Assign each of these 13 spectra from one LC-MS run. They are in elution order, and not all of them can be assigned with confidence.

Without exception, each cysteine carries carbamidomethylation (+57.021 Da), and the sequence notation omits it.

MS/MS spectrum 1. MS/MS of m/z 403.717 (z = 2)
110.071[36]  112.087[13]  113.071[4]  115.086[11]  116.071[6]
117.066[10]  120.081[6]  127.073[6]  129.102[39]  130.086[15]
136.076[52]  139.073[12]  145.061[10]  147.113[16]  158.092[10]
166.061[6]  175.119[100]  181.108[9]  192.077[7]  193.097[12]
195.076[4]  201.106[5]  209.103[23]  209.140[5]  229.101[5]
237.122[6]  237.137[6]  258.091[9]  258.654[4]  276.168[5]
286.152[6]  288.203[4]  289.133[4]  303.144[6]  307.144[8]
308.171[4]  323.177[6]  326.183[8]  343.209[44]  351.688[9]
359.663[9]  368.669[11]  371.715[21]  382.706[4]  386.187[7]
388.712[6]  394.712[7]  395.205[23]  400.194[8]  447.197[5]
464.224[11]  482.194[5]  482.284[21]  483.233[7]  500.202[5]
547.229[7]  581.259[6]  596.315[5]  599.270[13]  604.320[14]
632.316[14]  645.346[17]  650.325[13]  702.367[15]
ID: no peptide assigned

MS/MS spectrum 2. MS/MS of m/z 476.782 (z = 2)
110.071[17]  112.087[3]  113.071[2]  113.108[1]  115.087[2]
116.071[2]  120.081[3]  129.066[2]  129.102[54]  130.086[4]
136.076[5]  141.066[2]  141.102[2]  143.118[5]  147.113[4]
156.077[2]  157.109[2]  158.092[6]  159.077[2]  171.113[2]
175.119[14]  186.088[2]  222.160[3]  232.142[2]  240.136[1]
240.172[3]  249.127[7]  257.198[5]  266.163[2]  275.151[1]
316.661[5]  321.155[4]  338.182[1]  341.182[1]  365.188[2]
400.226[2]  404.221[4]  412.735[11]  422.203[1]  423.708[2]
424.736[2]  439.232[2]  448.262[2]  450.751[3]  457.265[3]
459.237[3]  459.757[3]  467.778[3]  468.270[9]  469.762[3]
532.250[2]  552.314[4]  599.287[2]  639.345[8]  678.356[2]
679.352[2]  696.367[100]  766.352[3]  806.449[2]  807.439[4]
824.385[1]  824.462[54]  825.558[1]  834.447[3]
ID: KKGSLTYR (99%)
Chemical formula: C42H73N13O12 | Cleavages seen: 7 of 7
Peak annotations: y1 at 175.119, y2 at 338.182, y3 at 439.232, y4 at 552.314, y5 at 639.345, y6 at 696.367, y7 at 824.462, y7 2+ at 412.735, b2 at 257.198, y1-H2O at 157.109, y1-NH3 at 158.092, y2-NH3 at 321.155, y3-NH3 at 422.203, y6-H2O at 678.356, y7-H2O at 806.449, y7-NH3 at 807.439, y7-NH3 2+ at 404.221, b2-NH3 at 240.172, precursor-H2O 2+ at 467.778, precursor-NH3 2+ at 468.270, immonium R-NH3 at 112.087, immonium Y at 136.076

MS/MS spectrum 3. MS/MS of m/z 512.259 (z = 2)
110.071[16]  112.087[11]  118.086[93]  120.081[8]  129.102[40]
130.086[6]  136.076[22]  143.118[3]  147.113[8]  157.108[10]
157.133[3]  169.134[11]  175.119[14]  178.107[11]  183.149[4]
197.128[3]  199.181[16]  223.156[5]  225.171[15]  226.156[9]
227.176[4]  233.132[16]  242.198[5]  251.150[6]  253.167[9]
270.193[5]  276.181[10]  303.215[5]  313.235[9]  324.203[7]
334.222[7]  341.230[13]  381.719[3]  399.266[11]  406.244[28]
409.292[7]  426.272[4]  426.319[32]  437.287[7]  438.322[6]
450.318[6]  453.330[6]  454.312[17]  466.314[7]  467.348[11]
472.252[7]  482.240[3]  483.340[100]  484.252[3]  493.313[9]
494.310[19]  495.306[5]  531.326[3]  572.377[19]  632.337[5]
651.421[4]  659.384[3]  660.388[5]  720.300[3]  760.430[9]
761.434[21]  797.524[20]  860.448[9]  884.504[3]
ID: YGEEIREK (35%)
Peak annotations: y1 at 147.113, y7 at 860.448, y1-H2O at 129.102, y1-NH3 at 130.086, immonium R-NH3 at 112.087, immonium Y at 136.076

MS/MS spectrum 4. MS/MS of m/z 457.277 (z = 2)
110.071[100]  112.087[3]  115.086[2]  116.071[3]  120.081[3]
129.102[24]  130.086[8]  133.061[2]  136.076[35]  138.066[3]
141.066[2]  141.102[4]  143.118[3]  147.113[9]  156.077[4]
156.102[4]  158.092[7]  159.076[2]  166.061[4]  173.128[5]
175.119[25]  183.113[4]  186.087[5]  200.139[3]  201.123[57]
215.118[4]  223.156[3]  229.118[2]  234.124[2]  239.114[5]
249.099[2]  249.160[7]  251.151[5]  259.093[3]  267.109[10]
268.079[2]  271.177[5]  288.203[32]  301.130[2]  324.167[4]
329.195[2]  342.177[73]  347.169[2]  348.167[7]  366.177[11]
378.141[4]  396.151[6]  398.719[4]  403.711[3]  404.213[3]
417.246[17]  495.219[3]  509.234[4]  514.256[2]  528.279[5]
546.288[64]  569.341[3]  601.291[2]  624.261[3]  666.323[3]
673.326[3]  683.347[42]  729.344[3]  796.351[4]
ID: unassigned

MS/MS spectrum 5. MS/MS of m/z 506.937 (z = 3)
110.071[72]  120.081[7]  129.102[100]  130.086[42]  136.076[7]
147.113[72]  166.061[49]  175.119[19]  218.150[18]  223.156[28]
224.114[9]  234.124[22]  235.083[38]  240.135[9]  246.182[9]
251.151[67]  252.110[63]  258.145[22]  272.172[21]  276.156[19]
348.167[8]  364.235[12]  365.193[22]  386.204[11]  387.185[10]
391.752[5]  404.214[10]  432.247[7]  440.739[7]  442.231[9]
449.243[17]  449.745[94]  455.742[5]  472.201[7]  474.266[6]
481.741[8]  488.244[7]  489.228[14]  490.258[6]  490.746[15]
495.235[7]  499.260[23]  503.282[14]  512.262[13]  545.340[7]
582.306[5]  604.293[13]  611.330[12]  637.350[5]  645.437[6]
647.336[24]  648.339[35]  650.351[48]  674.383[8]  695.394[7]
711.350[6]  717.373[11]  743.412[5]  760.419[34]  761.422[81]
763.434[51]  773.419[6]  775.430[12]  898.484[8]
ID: IKNECVTEIERK (75%)
Peak annotations: y1 at 147.113, y4 at 545.340, y5 at 674.383, y6 at 775.430, y1-H2O at 129.102, y1-NH3 at 130.086
Apparently also in the isolation window: NHIFVQEK, charge 2, m/z 507.77; its peaks: b2 at 252.110, y2 at 276.156, b3 at 365.193, y3 at 404.214, y4 at 503.282, b4 at 512.262, b5 at 611.330, y5 at 650.351, y6 at 763.434

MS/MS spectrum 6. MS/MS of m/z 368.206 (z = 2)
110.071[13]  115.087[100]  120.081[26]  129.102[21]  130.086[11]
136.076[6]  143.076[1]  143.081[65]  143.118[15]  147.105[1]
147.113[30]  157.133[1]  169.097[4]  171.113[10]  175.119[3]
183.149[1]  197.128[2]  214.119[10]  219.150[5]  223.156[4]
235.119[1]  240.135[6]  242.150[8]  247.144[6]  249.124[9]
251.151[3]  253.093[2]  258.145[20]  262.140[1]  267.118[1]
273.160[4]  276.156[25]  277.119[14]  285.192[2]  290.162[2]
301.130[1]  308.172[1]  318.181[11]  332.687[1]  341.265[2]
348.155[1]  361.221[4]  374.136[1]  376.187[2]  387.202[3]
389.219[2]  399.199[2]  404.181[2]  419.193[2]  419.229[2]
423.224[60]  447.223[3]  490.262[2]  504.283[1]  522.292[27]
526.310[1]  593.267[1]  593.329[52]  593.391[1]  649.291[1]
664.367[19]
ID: AAAVFEK (95%)
Chemical formula: C34H54N8O10 | Cleavages seen: 6 of 6
Peak annotations: y1 at 147.113, y2 at 276.156, y3 at 423.224, y4 at 522.292, y5 at 593.329, y6 at 664.367, y6 2+ at 332.687, b2 at 143.081, b3 at 214.119, y1-H2O at 129.102, y1-NH3 at 130.086, y2-H2O at 258.145, y4-H2O at 504.283, a2 at 115.087, int AV-CO at 143.118, int AV at 171.113, int VF-CO at 219.150, int AAV at 242.150, int VF at 247.144, int FE-CO at 249.124, int FE at 277.119, int AVF at 318.181, int VFE at 376.187, int AAVF at 389.219, int AVFE at 447.223, immonium F at 120.081

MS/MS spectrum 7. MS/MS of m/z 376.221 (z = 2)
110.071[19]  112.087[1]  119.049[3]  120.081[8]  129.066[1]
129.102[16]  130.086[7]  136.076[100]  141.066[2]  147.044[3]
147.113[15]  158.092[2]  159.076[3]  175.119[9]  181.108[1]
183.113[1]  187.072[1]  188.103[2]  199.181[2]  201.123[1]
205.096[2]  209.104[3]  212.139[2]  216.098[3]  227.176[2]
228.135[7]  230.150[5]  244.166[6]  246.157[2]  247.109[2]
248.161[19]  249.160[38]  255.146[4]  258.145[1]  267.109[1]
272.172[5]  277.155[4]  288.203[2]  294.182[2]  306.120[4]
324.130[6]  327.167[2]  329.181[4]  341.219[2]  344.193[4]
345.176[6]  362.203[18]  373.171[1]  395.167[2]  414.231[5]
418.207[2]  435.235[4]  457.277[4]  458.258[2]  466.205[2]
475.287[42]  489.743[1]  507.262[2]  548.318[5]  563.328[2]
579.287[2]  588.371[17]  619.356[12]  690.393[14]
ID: unknown
Part of the spectrum fits: IGEHAAIYPR, charge 3, m/z 376.21; its peaks: y1 at 175.119, y2 at 272.172, y3 at 435.235, y4 at 548.318, b6 at 579.287, y5 at 619.356, y6 at 690.393

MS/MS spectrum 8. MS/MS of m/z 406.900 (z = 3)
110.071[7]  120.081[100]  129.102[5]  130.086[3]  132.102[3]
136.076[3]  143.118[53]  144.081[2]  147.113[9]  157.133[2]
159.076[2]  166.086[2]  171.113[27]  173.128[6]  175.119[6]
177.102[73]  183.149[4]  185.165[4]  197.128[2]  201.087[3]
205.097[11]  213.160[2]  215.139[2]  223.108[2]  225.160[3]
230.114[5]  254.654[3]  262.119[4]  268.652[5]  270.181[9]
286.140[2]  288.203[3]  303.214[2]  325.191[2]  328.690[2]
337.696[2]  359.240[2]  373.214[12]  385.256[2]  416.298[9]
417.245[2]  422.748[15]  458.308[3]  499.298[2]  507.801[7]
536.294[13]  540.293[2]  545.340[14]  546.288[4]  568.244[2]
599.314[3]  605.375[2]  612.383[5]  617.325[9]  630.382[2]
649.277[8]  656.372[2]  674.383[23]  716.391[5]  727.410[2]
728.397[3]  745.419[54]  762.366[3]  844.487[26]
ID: GFGIVAEEIRK (99%)
Chemical formula: C55H91N15O16 | Cleavages seen: 9 of 10
Peak annotations: y1 at 147.113, y2 at 303.214, y3 at 416.298, y4 at 545.340, y5 at 674.383, y5 2+ at 337.696, y6 at 745.419, y6 2+ at 373.214, y7 at 844.487, y7 2+ at 422.748, y9 2+ at 507.801, b2 at 205.097, b3 at 262.119, y1-H2O at 129.102, y1-NH3 at 130.086, y5-H2O at 656.372, y5-H2O 2+ at 328.690, y6-H2O at 727.410, y6-NH3 at 728.397, a2 at 177.102, int GI-CO at 143.118, int GI at 171.113, int IV-CO at 185.165, int AE at 201.087, int IV at 213.160, int GIV at 270.181, immonium F at 120.081

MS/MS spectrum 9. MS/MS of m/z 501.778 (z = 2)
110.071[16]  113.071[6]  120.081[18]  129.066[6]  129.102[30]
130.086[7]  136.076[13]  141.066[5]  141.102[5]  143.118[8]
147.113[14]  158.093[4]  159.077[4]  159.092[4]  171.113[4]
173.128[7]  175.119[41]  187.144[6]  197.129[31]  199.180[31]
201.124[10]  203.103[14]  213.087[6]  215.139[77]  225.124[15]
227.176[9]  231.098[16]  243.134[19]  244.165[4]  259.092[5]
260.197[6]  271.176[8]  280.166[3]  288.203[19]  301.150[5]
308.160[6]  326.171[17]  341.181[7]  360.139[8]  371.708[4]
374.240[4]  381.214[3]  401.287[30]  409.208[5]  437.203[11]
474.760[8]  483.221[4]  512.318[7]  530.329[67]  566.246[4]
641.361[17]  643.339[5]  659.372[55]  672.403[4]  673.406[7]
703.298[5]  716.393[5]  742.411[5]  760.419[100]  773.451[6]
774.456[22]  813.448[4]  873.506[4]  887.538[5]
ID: EITLEELR (45%); EITELELR (40%)
The order of two neighbouring residues is in doubt.
Peak annotations (first sequence): y1 at 175.119, y2 at 288.203, y5 at 659.372, y6 at 760.419, y7 at 873.506, b2 at 243.134, y1-NH3 at 158.093, y2-NH3 at 271.176, y5-H2O at 641.361, y6-H2O at 742.411, y6-H2O 2+ at 371.708, b2-H2O at 225.124, b3-H2O at 326.171, a2 at 215.139, int EE-CO at 231.098, int EE at 259.092

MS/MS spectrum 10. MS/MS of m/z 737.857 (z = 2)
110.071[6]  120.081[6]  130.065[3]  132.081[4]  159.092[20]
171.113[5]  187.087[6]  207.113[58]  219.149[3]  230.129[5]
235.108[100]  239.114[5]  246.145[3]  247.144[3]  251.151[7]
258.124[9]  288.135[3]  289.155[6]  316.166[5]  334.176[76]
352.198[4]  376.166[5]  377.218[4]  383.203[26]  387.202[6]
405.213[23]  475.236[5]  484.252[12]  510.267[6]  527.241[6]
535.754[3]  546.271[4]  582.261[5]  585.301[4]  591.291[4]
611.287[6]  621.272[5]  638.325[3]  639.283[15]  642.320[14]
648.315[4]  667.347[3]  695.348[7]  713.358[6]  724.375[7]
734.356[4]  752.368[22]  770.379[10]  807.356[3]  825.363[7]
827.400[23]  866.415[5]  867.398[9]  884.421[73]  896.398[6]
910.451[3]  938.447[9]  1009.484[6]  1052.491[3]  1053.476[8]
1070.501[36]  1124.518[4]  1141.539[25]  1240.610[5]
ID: no peptide assigned

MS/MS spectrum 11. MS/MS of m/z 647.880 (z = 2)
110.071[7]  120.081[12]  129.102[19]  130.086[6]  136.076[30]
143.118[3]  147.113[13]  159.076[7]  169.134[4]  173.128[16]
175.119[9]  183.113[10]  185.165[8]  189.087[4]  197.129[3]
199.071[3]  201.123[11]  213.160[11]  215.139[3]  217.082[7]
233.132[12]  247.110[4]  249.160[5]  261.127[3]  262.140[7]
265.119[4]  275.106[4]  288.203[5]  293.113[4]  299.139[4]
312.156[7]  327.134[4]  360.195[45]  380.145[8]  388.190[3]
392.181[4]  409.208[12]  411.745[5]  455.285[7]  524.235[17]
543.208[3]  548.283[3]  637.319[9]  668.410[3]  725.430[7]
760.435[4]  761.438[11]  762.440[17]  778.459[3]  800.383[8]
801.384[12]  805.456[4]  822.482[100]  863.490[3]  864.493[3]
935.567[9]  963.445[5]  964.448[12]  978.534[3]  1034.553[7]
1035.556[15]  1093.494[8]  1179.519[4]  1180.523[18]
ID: LVM(ox)IPGPTPVVR (85%)
Chemical formula: C59H103N15O15S | Cleavages seen: 6 of 11
Peak annotations: y1 at 175.119, y6 at 668.410, y7 at 725.430, y8 at 822.482, y8 2+ at 411.745, y9 at 935.567, b2 at 213.160, b3 at 360.195, y8-NH3 at 805.456, a2 at 185.165

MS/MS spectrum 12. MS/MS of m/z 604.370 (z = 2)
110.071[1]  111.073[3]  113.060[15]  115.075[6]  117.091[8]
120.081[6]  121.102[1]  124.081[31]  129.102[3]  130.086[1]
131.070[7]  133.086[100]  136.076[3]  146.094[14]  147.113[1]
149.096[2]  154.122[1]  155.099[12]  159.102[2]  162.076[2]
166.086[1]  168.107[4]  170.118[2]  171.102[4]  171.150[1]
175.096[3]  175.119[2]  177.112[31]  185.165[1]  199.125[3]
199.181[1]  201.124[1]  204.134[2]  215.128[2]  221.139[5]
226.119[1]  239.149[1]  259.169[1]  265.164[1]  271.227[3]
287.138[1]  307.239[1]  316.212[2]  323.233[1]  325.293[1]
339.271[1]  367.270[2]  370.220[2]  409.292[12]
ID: no peptide assigned

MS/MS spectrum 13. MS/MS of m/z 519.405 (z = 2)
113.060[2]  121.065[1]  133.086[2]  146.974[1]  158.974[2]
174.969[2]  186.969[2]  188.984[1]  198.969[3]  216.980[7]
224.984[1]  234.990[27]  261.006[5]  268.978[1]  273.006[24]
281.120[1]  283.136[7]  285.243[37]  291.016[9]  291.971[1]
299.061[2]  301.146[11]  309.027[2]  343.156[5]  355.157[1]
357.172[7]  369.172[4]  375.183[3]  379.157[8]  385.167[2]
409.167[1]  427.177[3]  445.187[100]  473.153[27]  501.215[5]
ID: unassigned

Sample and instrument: Protease for the digest: trypsin. Note that the data were acquired on Orbitrap Exploris 480 with HCD fragmentation.